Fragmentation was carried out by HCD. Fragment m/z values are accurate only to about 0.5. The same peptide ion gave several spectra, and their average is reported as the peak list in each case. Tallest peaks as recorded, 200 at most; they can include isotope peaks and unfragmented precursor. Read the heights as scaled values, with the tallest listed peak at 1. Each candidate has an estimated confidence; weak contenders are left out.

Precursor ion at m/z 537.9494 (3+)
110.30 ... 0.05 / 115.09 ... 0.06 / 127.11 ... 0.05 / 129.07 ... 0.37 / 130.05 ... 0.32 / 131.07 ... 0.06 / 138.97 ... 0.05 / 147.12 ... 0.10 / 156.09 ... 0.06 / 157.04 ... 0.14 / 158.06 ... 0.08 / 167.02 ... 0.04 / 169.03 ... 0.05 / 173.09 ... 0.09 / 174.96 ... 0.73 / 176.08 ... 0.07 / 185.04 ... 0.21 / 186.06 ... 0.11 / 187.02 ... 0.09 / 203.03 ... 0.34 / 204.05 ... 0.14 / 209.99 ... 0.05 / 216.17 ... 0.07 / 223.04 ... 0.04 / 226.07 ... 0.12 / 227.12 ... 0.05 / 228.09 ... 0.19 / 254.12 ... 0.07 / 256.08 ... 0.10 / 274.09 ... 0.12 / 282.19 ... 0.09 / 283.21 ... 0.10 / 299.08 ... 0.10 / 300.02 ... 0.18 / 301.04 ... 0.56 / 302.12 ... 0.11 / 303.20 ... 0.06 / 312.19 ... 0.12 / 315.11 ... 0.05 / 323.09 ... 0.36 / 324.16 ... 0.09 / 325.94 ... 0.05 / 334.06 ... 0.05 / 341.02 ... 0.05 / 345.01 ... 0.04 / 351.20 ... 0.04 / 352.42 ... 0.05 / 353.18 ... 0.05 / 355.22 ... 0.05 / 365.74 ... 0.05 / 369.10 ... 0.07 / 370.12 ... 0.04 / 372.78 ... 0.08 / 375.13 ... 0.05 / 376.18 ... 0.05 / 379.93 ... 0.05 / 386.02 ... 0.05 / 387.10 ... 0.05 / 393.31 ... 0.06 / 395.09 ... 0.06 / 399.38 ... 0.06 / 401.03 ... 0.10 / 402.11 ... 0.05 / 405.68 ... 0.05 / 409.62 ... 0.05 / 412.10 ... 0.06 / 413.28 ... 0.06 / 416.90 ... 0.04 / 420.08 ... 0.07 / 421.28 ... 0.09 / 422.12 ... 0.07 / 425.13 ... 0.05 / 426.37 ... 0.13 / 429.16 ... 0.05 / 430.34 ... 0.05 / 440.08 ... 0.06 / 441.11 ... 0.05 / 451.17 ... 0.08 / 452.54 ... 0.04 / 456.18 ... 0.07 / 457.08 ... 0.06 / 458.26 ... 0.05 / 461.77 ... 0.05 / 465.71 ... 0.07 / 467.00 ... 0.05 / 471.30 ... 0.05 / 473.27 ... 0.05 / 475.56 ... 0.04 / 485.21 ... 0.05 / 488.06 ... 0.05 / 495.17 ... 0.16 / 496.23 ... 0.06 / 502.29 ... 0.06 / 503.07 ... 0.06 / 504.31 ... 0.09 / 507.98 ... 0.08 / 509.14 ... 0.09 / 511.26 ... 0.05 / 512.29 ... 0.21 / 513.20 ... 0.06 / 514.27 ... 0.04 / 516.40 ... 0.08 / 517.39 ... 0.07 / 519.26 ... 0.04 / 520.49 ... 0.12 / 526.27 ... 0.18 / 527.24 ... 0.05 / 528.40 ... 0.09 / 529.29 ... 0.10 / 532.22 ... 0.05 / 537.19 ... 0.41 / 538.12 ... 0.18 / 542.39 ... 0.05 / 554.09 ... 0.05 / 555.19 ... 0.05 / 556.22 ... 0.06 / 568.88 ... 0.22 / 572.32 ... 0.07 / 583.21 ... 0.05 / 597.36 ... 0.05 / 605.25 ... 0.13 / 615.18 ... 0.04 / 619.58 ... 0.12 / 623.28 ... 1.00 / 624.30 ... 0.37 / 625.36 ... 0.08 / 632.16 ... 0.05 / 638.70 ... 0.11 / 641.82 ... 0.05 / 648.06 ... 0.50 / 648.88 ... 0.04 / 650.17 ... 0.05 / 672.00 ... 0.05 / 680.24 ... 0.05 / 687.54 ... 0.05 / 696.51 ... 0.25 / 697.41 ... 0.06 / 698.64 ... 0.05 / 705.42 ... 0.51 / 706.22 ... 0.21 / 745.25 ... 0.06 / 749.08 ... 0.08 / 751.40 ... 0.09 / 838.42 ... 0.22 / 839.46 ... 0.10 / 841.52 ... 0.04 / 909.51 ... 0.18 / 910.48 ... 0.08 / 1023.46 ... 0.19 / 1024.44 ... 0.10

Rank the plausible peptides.
- DSDGTLNASKPPKPGK [confident, 99%]

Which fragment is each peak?
129.07 is y1-H2O, 147.12 is y1, 174.96 is a2, 185.04 is b2-H2O, 203.03 is b2, 204.05 is y2, 300.02 is b3-H2O, 301.04 is y3, 312.19 is y6++, 375.13 is b4, 429.16 is y4, 495.17 is b10++, 512.29 is y10++, 526.27 is y5, 527.24 is y5 iso1, 568.88 is y11++, 605.25 is y6-H2O, 619.58 is y12++, 623.28 is y6, 624.30 is y6 iso1, 648.06 is y13++, 705.42 is y14++, 751.40 is y7, 838.42 is y8, 839.46 is y8 iso1, 909.51 is y9, 910.48 is y9 iso1, 1023.46 is y10, 1024.44 is y10 iso1

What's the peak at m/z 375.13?
m/z: 375.13 | Ion: b4 | Description: the first 4 residues (DSDG), charge 1+